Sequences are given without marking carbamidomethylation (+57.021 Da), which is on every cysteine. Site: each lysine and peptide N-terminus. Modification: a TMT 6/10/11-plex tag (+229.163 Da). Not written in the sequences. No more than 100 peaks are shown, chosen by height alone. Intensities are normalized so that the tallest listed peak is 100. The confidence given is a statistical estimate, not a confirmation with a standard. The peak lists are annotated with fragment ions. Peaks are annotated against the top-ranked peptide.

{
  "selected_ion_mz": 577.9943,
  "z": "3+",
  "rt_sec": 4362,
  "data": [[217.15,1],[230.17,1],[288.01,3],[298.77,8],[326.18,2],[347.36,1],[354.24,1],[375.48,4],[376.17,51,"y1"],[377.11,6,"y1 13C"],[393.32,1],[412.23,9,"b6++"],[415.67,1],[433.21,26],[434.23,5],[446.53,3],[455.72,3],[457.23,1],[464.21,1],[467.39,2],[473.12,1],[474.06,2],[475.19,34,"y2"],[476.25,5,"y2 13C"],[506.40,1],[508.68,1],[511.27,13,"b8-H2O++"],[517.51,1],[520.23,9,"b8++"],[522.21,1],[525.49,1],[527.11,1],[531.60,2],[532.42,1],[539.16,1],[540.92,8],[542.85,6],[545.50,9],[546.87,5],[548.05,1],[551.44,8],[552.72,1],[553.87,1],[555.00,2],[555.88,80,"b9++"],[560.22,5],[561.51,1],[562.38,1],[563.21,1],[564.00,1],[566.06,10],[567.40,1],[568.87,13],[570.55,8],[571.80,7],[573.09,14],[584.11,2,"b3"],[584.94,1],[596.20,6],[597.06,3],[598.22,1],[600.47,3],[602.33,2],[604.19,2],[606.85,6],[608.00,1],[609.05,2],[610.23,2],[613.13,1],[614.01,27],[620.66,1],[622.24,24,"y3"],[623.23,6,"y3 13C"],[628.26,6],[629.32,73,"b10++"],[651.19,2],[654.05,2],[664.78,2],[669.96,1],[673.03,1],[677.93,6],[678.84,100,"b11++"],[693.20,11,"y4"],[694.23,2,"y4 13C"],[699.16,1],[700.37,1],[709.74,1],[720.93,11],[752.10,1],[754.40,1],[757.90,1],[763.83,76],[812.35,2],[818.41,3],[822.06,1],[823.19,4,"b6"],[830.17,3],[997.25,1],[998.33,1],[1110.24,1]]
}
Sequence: EPQPAASEAFVK
Confidence in the match: almost certain
Next best: none found
Modified residues: only the fixed ones; Elemental formula: C73[13C]8H128N16[15N]2O23; Monoisotopic mass: 1730.9609 Da; Precursor error: +0.1 ppm; Neutral mass: 1730.961 Da

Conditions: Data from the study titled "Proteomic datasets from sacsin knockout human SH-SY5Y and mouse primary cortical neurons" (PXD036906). The origin of the sample is Mus musculus. Proteins were digested with trypsin. These are CID spectra. The fragment scans are low resolution (about ±0.5 m/z).